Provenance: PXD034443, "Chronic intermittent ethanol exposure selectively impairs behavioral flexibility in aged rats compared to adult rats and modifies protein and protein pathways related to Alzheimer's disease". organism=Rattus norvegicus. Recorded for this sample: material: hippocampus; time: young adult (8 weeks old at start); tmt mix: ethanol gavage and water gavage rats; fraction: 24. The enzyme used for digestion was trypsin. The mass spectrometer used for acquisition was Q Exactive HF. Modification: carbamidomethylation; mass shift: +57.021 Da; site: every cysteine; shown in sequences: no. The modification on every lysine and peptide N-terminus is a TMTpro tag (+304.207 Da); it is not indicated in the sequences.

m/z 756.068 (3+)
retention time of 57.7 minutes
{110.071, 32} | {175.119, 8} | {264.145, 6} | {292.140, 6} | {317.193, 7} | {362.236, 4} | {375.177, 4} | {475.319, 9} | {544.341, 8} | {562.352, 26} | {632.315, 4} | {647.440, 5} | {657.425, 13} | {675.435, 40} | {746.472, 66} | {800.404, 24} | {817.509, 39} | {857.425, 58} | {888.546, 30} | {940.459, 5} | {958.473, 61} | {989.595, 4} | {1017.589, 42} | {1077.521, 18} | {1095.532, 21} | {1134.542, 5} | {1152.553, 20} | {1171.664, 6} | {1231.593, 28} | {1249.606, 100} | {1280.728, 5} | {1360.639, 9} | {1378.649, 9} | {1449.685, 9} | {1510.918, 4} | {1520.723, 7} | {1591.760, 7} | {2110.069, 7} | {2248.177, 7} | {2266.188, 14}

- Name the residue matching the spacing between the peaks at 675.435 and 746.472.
  The residue mass of alanine (A) is 71.037, which matches the gap of 71.037.

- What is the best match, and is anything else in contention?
  GISIAAAEPGHTGPAWEAAR (99%)

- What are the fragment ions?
  175.119 is y(1), 317.193 is y(3), 632.315 is y(5), 800.404 is y(7), 857.425 is y(8), 958.473 is y(9), 1095.532 is y(10), 1152.553 is y(11), 1249.606 is y(12), 1378.649 is y(13), 1449.685 is y(14), 1520.723 is y(15), 1591.760 is y(16), 362.236 is b(1), 475.319 is b(2), 562.352 is b(3), 675.435 is b(4), 746.472 is b(5), 817.509 is b(6), 888.546 is b(7), 1017.589 is b(8), 1171.664 is b(10), 940.459 is y(9)-H2O, 1077.521 is y(10)-H2O, 1134.542 is y(11)-H2O, 1231.593 is y(12)-H2O, 1360.639 is y(13)-H2O, 544.341 is b(3)-H2O, 657.425 is b(4)-H2O, 647.440 is a(4), 989.595 is a(8), 2266.188 is parent, 292.140 is int(PGH), 110.071 is immonium H

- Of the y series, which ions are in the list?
  y1, y3, y5, y7, y8, y9, y10, y11, y12, y13, y14, y15 and y16.

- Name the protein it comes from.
  Spartin (Spart, E9PT90), residues 64 to 83; number of other genes with the same peptide: 1.

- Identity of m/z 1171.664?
  Peak at m/z 1171.664, assigned b(10): the first 10 residues (GISIAAAEPG), charge 1+.